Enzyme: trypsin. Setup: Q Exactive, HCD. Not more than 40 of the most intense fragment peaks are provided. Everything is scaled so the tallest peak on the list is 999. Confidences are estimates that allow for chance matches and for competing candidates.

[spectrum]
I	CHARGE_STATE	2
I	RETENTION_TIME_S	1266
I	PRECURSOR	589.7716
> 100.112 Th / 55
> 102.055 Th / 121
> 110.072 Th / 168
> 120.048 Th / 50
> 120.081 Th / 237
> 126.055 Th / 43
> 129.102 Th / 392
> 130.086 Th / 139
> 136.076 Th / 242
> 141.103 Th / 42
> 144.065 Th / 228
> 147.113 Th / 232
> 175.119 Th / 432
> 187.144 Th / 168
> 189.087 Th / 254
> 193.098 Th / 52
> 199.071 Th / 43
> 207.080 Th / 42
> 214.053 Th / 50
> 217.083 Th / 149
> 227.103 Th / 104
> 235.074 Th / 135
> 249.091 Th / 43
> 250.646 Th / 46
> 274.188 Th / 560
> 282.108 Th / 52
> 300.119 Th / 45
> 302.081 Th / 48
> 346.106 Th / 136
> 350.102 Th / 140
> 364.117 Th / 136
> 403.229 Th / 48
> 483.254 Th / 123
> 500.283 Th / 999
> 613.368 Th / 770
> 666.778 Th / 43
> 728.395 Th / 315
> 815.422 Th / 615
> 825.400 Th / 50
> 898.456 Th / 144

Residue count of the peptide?
Residue count: 10.

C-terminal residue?
Arginine, R.

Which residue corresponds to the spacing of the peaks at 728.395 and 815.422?
Between the peaks lies a gap of 87.027, matching serine (S), for which the residue mass is 87.032.

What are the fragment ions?
175.119,y1 +R
274.188,y2 +V
403.229,y3 +E
500.283,y4 +P
613.368,y5 +L
728.395,y6 +D
815.422,y7 +S
217.083,b2 +DT
364.117,b3 +M(ox)
483.254,y4-17
199.071,b2-18
300.119,b3-64
346.106,b3-18
189.087,a2
207.080,int. M(ox)S-28
227.103,int. PE
235.074,int. M(ox)S
249.091,int. TM(ox)
350.102,int. M(ox)SD
102.055,imm E

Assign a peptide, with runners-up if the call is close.
DTM(ox)SDLPEVR
Estimated probability: 0.99

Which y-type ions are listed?
y1, y2, y3, y4, y5, y6 and y7.